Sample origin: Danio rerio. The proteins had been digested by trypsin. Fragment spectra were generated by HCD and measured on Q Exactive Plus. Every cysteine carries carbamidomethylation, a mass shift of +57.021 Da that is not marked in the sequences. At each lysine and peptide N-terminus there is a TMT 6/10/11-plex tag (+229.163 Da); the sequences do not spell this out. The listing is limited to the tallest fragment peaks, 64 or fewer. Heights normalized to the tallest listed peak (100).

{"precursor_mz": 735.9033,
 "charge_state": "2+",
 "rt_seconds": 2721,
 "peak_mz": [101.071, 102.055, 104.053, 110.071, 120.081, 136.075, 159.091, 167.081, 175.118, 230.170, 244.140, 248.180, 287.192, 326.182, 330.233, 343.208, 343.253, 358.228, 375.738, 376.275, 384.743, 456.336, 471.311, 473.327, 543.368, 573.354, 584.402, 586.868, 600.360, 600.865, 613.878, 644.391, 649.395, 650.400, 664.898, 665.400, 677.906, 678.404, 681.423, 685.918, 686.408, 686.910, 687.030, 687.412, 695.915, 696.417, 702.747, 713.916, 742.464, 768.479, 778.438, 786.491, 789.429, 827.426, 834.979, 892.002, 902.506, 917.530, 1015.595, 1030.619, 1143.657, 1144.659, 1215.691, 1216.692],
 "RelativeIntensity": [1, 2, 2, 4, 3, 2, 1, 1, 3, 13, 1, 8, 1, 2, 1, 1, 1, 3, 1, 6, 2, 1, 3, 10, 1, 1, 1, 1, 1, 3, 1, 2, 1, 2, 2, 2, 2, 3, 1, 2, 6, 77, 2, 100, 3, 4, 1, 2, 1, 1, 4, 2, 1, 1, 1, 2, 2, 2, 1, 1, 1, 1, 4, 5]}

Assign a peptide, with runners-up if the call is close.
GAILTTMLVS(ph)R, 99%

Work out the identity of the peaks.
  175.118 y1
  287.192 b1
  358.228 b2
  471.311 b3
  786.491 b6
  917.530 b7
  1030.619 b8
  244.140 y2-H3PO4
  343.208 y3-H3PO4
  789.429 y7-H3PO4
  902.506 y8-H3PO4
  1015.595 y9-H3PO4
  768.479 b6-H2O
  330.233 a2
  686.910 prec-H3PO4^2
  104.053 imm. M
  230.170 cleaved tag
  687.412 prec-H3PO4^2+i

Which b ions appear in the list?
b1, b2, b3, b6, b7 and b8.

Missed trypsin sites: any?
Missed sites: 0.